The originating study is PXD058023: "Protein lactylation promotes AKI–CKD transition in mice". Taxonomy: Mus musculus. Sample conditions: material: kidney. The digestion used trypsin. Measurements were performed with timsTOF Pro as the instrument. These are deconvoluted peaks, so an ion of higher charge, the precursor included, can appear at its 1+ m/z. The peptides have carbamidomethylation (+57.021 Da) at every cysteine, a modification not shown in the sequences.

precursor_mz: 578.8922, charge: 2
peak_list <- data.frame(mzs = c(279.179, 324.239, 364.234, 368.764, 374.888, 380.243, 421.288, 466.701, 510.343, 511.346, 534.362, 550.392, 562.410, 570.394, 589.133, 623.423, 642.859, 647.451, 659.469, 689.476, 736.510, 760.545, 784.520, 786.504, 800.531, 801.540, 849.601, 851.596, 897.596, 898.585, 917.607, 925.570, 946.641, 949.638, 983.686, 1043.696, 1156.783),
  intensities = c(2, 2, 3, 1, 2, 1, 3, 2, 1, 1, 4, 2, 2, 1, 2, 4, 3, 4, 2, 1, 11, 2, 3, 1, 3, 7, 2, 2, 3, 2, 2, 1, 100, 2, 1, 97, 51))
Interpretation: LPPILIIHLK
Certainty: very strong
Next best: -
Calculated mass: 1155.7744 Da | Precursor mass error: -3.9 ppm | Matched intensity: 86% | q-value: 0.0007 | Observed mass: 1155.770 Da | Order not shown by the fragments: L9-K10
Fragment assignments: 364.234 [int IIH], 368.764 [y6²⁺], 421.288 [b4], 510.343 [y4], 534.362 [b5], 623.423 [y5], 647.451 [b6], 736.510 [y6], 760.545 [b7], 849.601 [y7], 897.596 [b8], 946.641 [y8], 1043.696 [y9], 1156.783 [precursor]